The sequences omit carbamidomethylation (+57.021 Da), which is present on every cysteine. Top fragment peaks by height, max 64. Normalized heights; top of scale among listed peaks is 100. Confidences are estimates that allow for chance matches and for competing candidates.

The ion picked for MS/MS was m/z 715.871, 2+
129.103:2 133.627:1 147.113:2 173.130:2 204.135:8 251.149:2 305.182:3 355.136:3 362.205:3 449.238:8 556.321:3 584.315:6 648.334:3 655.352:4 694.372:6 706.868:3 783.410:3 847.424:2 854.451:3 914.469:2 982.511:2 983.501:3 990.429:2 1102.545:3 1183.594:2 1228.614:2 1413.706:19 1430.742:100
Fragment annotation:
- y1+ +K, 147.113
- y2+ +G, 204.135
- y3+ +T, 305.182
- y4+ +G, 362.205
- y5+ +S, 449.238
- y7+ +AQ, 648.334
- y9+ +AQ, 847.424
- b5+, 584.315
- b6+ +A, 655.352
- b7+ +Q, 783.410
- b8+ +A, 854.451
- b9+ +Q, 982.511
- y1-H2O+, 129.103
- b3-NH3+, 355.136
- a5+, 556.321
- precursor-H2O++, 706.868
- precursor+, 1430.742
Peptide candidates:
#1 (carb)-GRDVIAQAQSGTGK (prob. 85%)
#2 anything else (prob. 15%)
Modifications: carbamylation on the N-terminus | Intensity explained: 78% | Order taken from the database: G1-I5

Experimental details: The study's record names Spodoptera frugiperda and Trichoplusia ni. Recorded for this sample: strain: High Five; material: cells; extract: tryptic peptides, high pH reversed-phase prefractionated; method: MaxQuant Andromeda peak list, HCD FTMS. Digestion: trypsin. Where isotope peaks gave a fragment's charge, it was converted to its singly charged m/z.